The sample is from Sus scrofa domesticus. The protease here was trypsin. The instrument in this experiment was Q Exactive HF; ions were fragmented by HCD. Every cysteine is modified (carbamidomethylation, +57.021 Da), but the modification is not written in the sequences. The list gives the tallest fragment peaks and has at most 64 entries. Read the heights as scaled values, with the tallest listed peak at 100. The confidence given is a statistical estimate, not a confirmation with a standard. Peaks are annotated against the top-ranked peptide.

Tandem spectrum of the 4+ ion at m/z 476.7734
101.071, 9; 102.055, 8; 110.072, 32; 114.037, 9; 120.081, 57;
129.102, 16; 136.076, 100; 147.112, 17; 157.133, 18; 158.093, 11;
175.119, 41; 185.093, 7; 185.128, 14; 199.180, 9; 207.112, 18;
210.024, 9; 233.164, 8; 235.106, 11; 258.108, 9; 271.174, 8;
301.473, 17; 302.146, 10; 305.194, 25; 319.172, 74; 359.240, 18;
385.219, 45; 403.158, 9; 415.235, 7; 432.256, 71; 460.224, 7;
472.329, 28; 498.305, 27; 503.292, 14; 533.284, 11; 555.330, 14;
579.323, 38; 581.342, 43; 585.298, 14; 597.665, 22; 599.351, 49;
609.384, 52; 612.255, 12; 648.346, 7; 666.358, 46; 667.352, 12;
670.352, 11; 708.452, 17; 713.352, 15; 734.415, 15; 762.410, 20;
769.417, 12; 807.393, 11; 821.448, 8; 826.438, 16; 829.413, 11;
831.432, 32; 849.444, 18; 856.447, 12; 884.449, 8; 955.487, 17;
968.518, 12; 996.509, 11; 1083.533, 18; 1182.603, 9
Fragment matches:
* 175.119 = y1 +R
* 359.240 = y3 +AL
* 472.329 = y4 +L
* 609.384 = y5 +H
* 305.194 = y5^2
* 708.452 = y6 +V
* 597.665 = y16^3
* 185.128 = b2 +IA
* 769.417 = b7
* 385.219 = b7^2
* 826.438 = b8 +G
* 648.346 = b12^2
* 158.093 = y1-17
* 271.174 = y2-17
* 157.133 = a2
* 258.108 = int. EAG
* 101.071 = immonium Q
* 102.055 = immonium E
* 110.072 = immonium H
Candidates, best first:
#1 IADRLEAGLEQVHLALR, very strong, 98%
Monoisotopic mass: 1903.0639 Da; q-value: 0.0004; Order not shown by the fragments: D3-A7, L9-Q11, A15-L16